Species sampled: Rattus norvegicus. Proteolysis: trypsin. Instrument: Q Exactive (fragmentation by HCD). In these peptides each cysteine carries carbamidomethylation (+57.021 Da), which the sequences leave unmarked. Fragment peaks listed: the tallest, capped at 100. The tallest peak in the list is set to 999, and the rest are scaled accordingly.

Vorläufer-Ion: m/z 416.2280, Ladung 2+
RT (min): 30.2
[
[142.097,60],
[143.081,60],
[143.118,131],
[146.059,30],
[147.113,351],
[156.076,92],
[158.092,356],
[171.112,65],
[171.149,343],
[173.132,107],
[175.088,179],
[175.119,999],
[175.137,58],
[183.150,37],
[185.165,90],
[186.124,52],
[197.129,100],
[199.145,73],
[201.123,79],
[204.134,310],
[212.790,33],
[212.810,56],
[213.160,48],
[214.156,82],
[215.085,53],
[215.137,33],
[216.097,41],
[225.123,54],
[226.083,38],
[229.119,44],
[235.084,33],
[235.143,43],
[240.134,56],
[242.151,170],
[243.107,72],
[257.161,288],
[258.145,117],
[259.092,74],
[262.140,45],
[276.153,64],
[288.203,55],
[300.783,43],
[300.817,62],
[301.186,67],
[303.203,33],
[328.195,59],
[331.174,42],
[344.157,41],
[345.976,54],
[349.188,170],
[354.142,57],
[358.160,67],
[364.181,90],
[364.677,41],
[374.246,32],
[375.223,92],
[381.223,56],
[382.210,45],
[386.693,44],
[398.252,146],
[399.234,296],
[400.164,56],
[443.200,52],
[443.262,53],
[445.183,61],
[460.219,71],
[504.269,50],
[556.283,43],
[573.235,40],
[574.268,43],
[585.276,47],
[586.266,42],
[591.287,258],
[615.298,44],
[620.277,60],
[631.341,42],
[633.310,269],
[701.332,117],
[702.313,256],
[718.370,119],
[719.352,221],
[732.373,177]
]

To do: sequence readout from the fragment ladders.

Given a precursor m/z of 416.2280 and a charge of 2+, the neutral mass equals 830.441 Da.

y ladder (C-terminus first), start = water + proton (19.018):
y1 147.113: +128.095 = K
y2 276.153: +129.040 = E
y3 375.223: +99.070 = V
y4 504.269: +129.046 = E
y5 633.310: +129.041 = E
y6 732.373: +99.063 = V
From the last y ion to the whole peptide (MH+): 99.08 = V

We match the spectrum to VVEEVEK, calculated mass 830.439 Da.

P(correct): 0.99
Ions assigned: y1 147.113; a2 171.149; b2 199.145; y2-H2O 258.145; y2 276.153; y3 375.223; y4 504.269; y5-H2O 615.298; y5 633.310; y6 732.373